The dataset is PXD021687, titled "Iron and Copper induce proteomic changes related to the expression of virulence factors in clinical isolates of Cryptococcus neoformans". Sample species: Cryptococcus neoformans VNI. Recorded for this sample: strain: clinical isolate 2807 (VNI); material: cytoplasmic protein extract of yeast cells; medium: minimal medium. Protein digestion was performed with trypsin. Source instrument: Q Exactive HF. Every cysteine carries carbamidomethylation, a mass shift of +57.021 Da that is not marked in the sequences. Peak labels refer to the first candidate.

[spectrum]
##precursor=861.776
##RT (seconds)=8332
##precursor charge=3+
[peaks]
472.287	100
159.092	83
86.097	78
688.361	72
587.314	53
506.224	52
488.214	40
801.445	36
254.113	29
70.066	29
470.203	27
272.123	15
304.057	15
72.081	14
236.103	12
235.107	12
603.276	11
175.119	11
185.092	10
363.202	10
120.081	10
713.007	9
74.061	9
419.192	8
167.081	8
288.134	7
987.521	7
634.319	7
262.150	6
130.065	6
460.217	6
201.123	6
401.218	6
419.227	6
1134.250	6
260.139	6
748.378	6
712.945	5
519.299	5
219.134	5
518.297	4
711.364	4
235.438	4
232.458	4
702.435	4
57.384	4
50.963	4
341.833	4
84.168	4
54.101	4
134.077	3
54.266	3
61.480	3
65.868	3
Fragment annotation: 472.287 y4, 159.092 imm W, 86.097 imm L/I, 688.361 y6, 587.314 y5, 506.224 b5, 488.214 b5-H2O, 801.445 y7, 254.113 int(SPS-H2O), 70.066 imm P, 272.123 int(SPS), 235.107 b2, 603.276 b6, 175.119 y1, 185.092 int(SP), 363.202 int(PPPA), 120.081 imm F, 74.061 imm T, 419.192 b4, 167.081 int(SP-H2O), 288.134 int(TW), 987.521 y8, 262.150 y2, 201.123 int(LS), 401.218 int(TWL), 260.139 int(TW-CO)
Call: FSPSSPPPAPSASALTTWLTDPLSR (0.90)
Modifications: none
Theoretical neutral mass: 2582.3017 Da
Intensity explained: 80%
From protein: Amino oxidase (CNAG_01627, J9VTQ9)
Position in protein: 377-401
Order not fixed by the main ion series: F1-S2, P3-S4, P7-T17, P22-L23